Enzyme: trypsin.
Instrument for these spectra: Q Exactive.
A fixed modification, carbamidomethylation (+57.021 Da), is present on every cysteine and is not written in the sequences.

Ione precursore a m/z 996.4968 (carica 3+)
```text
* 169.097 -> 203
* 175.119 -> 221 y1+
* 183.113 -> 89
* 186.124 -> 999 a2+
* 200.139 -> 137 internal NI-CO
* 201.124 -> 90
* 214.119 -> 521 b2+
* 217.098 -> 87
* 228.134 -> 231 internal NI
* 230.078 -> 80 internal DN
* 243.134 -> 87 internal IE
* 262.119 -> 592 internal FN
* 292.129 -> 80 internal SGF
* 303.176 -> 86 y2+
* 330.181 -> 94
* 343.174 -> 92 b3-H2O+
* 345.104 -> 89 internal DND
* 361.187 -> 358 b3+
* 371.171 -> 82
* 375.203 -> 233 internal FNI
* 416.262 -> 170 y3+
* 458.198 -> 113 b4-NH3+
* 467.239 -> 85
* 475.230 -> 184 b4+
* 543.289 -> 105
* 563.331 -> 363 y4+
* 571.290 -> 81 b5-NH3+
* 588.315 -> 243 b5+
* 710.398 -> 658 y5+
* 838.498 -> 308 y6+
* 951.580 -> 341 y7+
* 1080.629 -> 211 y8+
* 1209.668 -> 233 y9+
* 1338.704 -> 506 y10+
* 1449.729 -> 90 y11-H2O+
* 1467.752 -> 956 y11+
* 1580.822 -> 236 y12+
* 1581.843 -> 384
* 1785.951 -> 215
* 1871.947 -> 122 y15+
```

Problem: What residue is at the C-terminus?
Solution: Residue: arginine (R).

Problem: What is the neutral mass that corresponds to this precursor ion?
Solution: 2986.469 Da = 3 × (m/z − 1.00728).

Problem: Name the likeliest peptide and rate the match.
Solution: {"NVFNILDNDASGFIEEEELKFFLQR": 0.99}

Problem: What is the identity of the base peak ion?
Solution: The m/z 186.124 peak is a2+, meaning the first 2 residues (NV), charge 1+, minus CO.

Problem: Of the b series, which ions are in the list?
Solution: b2, b3, b4 and b5.

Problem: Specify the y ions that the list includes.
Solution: y1, y2, y3, y4, y5, y6, y7, y8, y9, y10, y11, y12 and y15.